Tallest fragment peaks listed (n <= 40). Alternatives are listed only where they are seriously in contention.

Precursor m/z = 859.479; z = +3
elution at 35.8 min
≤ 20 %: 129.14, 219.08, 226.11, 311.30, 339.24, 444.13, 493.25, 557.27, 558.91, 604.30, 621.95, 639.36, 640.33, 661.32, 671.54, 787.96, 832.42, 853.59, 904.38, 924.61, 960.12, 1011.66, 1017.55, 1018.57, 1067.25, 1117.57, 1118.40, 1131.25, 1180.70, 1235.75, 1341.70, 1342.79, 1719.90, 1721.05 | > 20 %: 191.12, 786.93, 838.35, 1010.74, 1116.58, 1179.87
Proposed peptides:
* M[Oxidation]APGALTAKPPLAPKPGTTVASGVTAR | probable, 90%
Theoretical neutral mass: 2575.4156 Da; Explained intensity: 74%; Bond coverage: 10 of 26; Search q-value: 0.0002; Source protein: TBC1 domain family member 10B (Tbc1d10b, Q8BHL3); Protein positions: 144-170; Taxon: Mus musculus; Precursor neutral mass: 2575.415 Da
Ion assignments: a2 191.12 | b2 219.08 | b5 444.13 | b6 557.27 | y12++ 558.91 | b20+++ 639.36 | y7 661.32 | y14++ 671.54 | y25+++ 786.93 | p-H2O+++ 853.59 | y19++ 924.61 | y20++ 960.12 | y21++ 1010.74 | y22++ 1067.25 | y12 1116.58 | y12 13C 1117.57 | y24++ 1131.25 | y25++ 1179.87 | b13 1235.75 | y14 1341.70 | y14 13C 1342.79 | y18 1719.90 | y18 13C 1721.05

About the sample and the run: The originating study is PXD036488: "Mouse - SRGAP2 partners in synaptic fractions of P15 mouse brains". Origin (species): Mus musculus. Recorded for this sample: strain: Swiss; material: brain synaptic membrane fraction; time: postnatal day 15; extract: co-immunoprecipitation, on-bead tryptic digest. The proteins had been digested by trypsin. Mass spectrometer: Orbitrap Fusion. Fragmentation method: HCD. Low-resolution MS/MS; allow 0.5 m/z on fragment masses.